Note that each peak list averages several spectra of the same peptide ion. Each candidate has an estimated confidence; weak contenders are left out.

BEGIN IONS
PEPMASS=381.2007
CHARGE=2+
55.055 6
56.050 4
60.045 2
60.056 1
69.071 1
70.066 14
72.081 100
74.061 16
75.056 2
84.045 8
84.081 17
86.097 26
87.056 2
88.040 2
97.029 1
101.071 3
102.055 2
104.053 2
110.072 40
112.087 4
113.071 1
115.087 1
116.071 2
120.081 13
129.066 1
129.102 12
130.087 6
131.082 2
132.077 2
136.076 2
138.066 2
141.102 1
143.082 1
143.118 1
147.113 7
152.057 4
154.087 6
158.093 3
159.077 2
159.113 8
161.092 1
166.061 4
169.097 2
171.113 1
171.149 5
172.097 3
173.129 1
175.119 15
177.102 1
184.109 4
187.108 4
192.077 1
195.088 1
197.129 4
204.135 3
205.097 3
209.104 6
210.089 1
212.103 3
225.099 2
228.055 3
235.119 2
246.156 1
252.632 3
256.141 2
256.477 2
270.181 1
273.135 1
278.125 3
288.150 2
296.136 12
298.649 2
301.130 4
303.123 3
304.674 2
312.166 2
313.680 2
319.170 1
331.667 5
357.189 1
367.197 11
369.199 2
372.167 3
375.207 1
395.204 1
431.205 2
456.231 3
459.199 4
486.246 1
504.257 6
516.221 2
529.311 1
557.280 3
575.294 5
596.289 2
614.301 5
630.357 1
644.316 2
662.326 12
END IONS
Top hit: VSAHYGK
Posterior probability: 0.99
PTMs: none; Molecular formula: C34H52N10O10; Explained intensity: 55%; Backbone bonds with an ion: 6 of 6; Residues whose order the peaks leave open: none
Ion assignments:
72.081,immonium V
110.072,immonium H
84.081,immonium K-NH3
662.326,y6
296.136,int(SAH)
129.102,y1-H2O
367.197,y3
159.113,a2
147.113,y1
130.087,y1-NH3
504.257,y4
209.104,int(AH)
331.667,y6++
575.294,y5
301.130,int(HY)
187.108,b2
459.199,int(SAHY)
204.135,y2
278.125,int(SAH-H2O)
252.632,y4++
372.167,int(AHY)
288.150,y5++
169.097,b2-H2O
60.045,immonium S
136.076,immonium Y
131.082,int(SA-CO)
159.077,int(SA)
644.316,y6-H2O
395.204,b4
273.135,int(HY-CO)
486.246,y4-H2O

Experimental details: The sample is from Escherichia coli. Fragmented by HCD.